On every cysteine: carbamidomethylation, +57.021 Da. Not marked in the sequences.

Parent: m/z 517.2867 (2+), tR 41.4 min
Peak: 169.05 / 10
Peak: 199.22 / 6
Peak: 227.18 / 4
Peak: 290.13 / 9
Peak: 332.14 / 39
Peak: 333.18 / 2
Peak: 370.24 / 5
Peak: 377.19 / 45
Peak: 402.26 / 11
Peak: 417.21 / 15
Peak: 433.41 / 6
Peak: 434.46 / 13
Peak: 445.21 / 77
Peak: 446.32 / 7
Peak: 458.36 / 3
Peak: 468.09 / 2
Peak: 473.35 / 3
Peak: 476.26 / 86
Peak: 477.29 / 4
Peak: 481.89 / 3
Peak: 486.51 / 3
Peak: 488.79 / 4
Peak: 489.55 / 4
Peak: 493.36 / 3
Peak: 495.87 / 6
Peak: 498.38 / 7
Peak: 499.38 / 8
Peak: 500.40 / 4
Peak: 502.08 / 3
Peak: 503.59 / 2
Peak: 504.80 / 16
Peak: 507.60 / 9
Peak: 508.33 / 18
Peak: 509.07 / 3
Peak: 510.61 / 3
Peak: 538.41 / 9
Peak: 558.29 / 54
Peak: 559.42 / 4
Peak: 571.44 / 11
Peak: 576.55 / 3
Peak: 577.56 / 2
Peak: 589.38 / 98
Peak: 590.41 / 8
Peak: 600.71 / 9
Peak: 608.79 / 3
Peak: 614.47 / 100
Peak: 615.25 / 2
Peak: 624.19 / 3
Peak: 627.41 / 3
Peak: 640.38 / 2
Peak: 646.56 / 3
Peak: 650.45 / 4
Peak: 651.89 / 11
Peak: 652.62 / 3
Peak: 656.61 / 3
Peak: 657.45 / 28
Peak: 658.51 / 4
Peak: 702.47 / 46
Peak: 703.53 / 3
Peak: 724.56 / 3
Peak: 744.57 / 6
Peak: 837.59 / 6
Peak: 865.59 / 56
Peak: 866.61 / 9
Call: [Delta:H(2)C(2)]-AAYILVSDR [0.90]
PTMs: an acetaldehyde adduct on the N-terminus; Precursor mass error: -1.5 ppm; Matched intensity: 65%; Bonds covered: 6 of 8; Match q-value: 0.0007; Protein match: Lactate utilization protein C (lutC, O32259); Protein's organism: Bacillus subtilis; Neutral mass: 1032.559 Da; Residues the ladder does not order: A1-A2, D8-R9
Annotated peaks: y5 at 589.38, y4 at 476.26, b4 at 445.21, y7 at 865.59, b5 at 558.29, y6 at 702.47, y3 at 377.19, b3 at 332.14, b6 at 657.45, prec-H2O 2+ at 508.33, b2 at 169.05, y7 M+1 at 866.61, y2 at 290.13, y5 M+1 at 590.41, b4 M+1 at 446.32, b7 at 744.57, y4 M+1 at 477.29, b5 M+1 at 559.42, b6 M+1 at 658.51, y6 M+1 at 703.53

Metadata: The sample material stems from Bacillus subtilis subsp. subtilis str. 168. enzyme=trypsin. Fragmentation was done with CID. Fragments were measured at unit resolution, so match them within 0.5 m/z.